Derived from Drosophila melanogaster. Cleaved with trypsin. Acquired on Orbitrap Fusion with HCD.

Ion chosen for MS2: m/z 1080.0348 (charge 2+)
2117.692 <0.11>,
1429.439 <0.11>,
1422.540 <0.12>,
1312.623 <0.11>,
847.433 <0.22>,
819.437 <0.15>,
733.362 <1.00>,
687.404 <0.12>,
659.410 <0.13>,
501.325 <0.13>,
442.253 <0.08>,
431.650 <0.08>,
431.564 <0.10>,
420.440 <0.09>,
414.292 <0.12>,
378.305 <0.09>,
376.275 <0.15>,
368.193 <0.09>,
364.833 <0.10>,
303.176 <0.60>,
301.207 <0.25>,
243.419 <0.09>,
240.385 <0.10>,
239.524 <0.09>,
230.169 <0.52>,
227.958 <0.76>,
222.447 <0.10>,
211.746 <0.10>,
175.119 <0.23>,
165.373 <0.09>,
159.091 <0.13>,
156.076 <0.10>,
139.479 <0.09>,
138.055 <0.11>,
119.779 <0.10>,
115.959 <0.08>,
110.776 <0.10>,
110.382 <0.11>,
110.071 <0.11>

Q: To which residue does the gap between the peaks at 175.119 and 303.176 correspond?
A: Peak-to-peak difference 128.057; matches glutamine (Q), residue mass 128.059.

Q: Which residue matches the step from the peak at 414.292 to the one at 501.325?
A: The two peaks differ by 87.033; this matches serine (S), residue mass 87.032.

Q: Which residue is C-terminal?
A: R = arginine.

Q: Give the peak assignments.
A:
733.36: y6
303.18: y2
230.17: whole tag
301.21: b1
175.12: y1
847.43: b5
819.44: a5
159.09: imm(W)
501.33: b3
659.41: a4
414.29: b2
687.40: b4
1312.62: y12
368.19: internal PAQA

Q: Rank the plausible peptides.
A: [TMT6plex]-AISWC[Carbamidomethyl]PAQAPDPAFDQR, 0.99

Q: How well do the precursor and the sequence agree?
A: The deviation from the calculated m/z of 1080.0307 is +3.8 ppm.

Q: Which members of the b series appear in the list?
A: b1, b2, b3, b4 and b5.

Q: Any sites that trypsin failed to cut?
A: Count: 0.

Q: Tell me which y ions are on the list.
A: y1, y2, y6 and y12.